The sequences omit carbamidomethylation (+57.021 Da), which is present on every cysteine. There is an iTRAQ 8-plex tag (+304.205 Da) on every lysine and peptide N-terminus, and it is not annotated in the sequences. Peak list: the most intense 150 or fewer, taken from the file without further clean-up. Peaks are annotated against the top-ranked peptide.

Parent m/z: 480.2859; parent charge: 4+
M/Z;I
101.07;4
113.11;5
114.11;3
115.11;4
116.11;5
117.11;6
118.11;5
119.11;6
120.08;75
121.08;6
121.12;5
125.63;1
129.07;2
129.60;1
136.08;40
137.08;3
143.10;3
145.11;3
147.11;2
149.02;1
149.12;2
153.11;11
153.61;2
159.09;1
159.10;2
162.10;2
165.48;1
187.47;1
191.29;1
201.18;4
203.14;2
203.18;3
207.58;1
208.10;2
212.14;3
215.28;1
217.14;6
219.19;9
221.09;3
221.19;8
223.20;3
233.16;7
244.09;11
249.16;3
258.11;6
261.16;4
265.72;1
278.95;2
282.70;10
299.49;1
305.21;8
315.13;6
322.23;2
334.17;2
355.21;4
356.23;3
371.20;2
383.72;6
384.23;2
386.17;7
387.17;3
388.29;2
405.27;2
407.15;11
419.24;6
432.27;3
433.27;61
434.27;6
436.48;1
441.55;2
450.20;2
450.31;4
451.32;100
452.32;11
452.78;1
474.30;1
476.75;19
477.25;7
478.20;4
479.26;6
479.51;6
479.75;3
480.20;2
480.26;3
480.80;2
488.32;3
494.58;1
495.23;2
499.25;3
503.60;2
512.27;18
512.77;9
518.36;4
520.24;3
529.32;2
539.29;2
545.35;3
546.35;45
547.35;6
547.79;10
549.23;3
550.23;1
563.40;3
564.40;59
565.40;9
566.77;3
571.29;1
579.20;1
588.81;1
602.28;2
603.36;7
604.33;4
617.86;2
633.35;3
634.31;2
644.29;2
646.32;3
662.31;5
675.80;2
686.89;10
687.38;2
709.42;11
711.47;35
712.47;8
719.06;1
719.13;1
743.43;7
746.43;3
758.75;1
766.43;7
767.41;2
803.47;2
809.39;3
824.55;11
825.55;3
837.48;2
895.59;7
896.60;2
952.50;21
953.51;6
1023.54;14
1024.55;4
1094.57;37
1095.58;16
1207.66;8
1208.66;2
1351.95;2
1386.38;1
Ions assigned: 451.32 y1+ +K | 564.40 y2+ +L | 282.70 y2++ | 711.47 y3+ +F | 356.23 y3++ | 824.55 y4+ +L | 895.59 y5+ +A | 686.89 y10++ | 743.43 y11++ +I | 433.27 b1+ +Q | 546.35 b2+ +I | 709.42 b3+ +Y | 766.43 b4+ +G | 837.48 b5+ +A | 952.50 b6+ +D | 1023.54 b7+ +A | 1094.57 b8+ +A | 1207.66 b9+ +L | 518.36 a2+ | 129.07 int(GA) | 221.09 int(YG) | 233.16 int(LF-CO) | 244.09 int(GAD) | 258.11 int(ADA) | 261.16 int(LF) | 315.13 int(GADA) | 334.17 int(IYG) | 407.15 int(YGAD) | 101.07 Imm-Q | 136.08 Imm-Y | 305.21 tag ion | 113.11 reporter ion | 114.11 reporter ion | 115.11 reporter ion | 116.11 reporter ion | 117.11 reporter ion | 118.11 reporter ion | 119.11 reporter ion | 121.12 reporter ion | 137.08 Imm-Y isotope | 434.27 b1+ isotope | 452.32 y1+ isotope | 547.35 b2+ isotope | 565.40 y2+ isotope | 712.47 y3+ isotope | 825.55 y4+ isotope | 896.60 y5+ isotope | 1095.58 b8+ isotope | 1208.66 b9+ isotope
Potential peptides:
#1 QIYGADAALFLK 99%
Mods: only the fixed ones
Molecular formula: C76[13C]14H144N20[15N]2O23
Monoisotopic mass: 1917.1185 Da
Precursor mass error: -2.1 ppm
Share of listed intensity explained: 62%
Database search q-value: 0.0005
Precursor neutral mass: 1917.114 Da

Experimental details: Sample: Phaeodactylum tricornutum. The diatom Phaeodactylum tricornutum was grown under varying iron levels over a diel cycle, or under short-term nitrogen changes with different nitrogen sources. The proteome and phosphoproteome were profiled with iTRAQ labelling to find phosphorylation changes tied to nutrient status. Experimental condition: material: cells. The proteins had been digested by trypsin. The peptides were measured on LTQ Orbitrap Velos.